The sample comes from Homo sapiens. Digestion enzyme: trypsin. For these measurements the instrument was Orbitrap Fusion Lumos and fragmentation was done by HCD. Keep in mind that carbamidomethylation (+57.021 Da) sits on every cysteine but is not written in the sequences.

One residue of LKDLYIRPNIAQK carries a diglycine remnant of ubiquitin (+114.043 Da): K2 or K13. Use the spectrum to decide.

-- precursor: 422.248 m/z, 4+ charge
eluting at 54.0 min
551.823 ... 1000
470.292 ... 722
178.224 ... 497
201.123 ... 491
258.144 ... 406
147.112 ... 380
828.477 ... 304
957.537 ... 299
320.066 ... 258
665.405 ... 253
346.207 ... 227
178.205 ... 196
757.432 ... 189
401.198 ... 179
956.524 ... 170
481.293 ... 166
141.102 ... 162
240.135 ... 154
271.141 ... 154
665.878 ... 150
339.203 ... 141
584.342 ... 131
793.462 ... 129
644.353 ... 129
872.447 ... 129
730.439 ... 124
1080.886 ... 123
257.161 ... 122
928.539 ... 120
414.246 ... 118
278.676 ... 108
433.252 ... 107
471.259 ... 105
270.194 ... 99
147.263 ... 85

Putting the modification on K2 matches y_1 at 147.112, y_3 at 346.207 and y_9^2 at 551.823; putting it on K13 does not. The modification resides on K2; written in full, LK[GG]DLYIRPNIAQK.

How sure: confident, 99%
Assignments: y_1 (147.112), y_2-H2O (257.161), y_2-NH3 (258.144), internal IR (270.194), b_2-NH3 (339.203), y_3 (346.207), y_8^2 (470.292), b_3 (471.259), internal IRPN (481.293), y_9^2 (551.823), b_4 (584.342), y_11^2 (665.878)